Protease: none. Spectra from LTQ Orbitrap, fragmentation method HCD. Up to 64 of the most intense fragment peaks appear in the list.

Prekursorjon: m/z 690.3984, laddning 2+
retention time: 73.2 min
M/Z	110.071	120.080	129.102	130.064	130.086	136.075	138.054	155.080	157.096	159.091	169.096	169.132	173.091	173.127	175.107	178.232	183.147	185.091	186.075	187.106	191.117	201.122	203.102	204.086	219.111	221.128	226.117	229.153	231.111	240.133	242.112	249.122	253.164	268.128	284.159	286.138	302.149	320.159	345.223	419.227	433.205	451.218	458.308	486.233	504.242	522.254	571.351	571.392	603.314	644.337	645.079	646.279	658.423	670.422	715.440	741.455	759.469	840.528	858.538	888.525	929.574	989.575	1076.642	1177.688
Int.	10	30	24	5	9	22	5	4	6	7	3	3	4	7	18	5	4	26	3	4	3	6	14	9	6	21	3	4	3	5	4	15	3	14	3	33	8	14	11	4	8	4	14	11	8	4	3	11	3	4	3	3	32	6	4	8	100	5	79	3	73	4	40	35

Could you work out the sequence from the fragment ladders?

The neutral mass calculated from the precursor m/z 690.3984 and charge 2+ is 1378.782 Da.

y series from the C-terminal end, starting value H2O + H+ (19.018):
y? 345.223: +326.205 = an unread stretch
y? 458.308: +113.085 = L/I
y? 571.392: +113.084 = L/I
y? 658.423: +87.031 = S
y? 759.469: +101.046 = T
y? 858.538: +99.069 = V
y? 929.574: +71.036 = A
y? 1076.642: +147.068 = F
y? 1177.688: +101.046 = T
Subtract the last y ion from the whole peptide (MH+): 202.10 = a gap consistent with T + T

b ions in order from the N-terminus, measured from a proton (1.007):
b2 203.102: +202.095 = perhaps A + M, or C + V, or T + T (order unknown)
b4 451.218: +248.116 = perhaps F + T (order unknown)
b5 522.254: +71.036 = A

Putting the steps together: [202.095 Da]TFAVTSLL[326.205 Da]. This is not a full sequence. Any L could be I.

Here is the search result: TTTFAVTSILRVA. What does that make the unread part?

202.095: TT, 202.095 by calculation
326.205: RVA, 326.207 by calculation
The peptide's calculated mass is 1378.782 Da.

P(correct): 0.99
Annotation:
  759.469 y7
  858.538 y8
  929.574 y9
  1076.642 y10
  1177.688 y11
  286.138 b3-H2O
  658.423 y6
  120.080 imm. F
  185.091 b2-H2O
  221.128 internal TF-CO
  175.107 a2
  249.122 internal TF
  320.159 internal TFA
  458.308 y4
  203.102 b2
  571.392 y5
  345.223 y3
  433.205 b4-H2O
  302.149 internal TFA-H2O
  504.242 b5-H2O
  741.455 y7-H2O
  173.127 internal VT-CO
  201.122 internal VT
  219.111 internal FA
  840.528 y8-H2O
  419.227 internal TFAV
  522.254 b5
  451.218 b4
  603.314 b6-H2O
  191.117 internal FA-CO
  231.111 internal TF-H2O